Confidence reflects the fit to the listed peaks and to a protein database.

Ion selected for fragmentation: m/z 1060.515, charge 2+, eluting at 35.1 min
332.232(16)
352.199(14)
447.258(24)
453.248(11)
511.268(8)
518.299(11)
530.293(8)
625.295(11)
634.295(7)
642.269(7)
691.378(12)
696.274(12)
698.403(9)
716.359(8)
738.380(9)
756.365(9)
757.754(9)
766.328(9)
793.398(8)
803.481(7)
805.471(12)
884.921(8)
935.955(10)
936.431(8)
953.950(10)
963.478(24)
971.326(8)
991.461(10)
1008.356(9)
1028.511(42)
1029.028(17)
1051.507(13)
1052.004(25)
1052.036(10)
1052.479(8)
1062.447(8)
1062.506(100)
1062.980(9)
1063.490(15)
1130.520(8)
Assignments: 332.232 -> y3 | 352.199 -> b3 | 447.258 -> y4 | 453.248 -> b4 | 518.299 -> y5 | 625.295 -> b6 | 738.380 -> b7 | 884.921 -> y17^2+ | 1028.511 -> prec-CH4SO^2+ | 1051.507 -> prec-H2O^2+ | 1052.004 -> prec-NH3^2+
Top hit: LHTTGDLTM[Oxidation]DTDLTAAN[Deamidated]GKK 85%
Monoisotopic mass: 2119.0103 Da
Matched intensity: 33%
Cleavages seen: 7 of 19
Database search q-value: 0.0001
Precursor neutral mass: 2119.015 Da
Order taken from the database: L1-T3, G5-D6, T8-A15, G18-K20

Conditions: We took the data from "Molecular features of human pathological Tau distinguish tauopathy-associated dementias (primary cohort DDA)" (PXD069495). The origin of the sample is Homo sapiens. Experimental condition: material: cerebral cortex; clinical group: chronic traumatic encephalopathy; extract: sarkosyl-insoluble fraction. The sample was digested using trypsin. These spectra were measured on timsTOF Pro.